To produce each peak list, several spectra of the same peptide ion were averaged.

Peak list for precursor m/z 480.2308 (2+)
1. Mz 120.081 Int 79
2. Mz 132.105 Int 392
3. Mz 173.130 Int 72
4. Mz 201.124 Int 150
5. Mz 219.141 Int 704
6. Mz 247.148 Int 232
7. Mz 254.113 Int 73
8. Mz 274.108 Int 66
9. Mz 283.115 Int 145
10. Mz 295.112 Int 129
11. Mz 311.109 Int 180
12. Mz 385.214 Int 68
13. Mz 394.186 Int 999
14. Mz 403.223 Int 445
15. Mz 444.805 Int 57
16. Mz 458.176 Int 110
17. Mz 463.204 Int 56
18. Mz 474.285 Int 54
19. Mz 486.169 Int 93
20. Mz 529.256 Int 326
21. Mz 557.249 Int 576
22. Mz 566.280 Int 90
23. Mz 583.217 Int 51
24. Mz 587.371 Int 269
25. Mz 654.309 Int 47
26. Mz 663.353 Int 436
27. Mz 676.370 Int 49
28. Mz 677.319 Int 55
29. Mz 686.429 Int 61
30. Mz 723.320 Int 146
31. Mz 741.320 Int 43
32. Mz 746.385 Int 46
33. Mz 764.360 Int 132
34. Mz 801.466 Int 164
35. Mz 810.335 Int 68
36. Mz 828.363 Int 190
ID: VFM(ox)YPSSI
Assignment confidence: very high, 99%
Chemical formula: C45H66N8O13S; Calculated mass: 958.4470 Da; Matched intensity: 75%; Order not fixed by the main ion series: V1-F2
Peak labels: imm(F) at 120.081; y1 at 132.105; y2-H2O at 201.124; y2 at 219.141; b2 at 247.148; internal-M(ox)Y-CO at 283.115; internal-FM(ox) at 295.112; internal-M(ox)Y at 311.109; y4-H2O at 385.214; b3 at 394.186; y4 at 403.223; internal-FM(ox)Y at 458.176; a4 at 529.256; b4 at 557.249; y5 at 566.280; b5 at 654.309; b6-H2O at 723.320; b6 at 741.320; b7-H2O at 810.335; b7 at 828.363

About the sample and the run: Species: Zea mays. Fragmentation method: CID.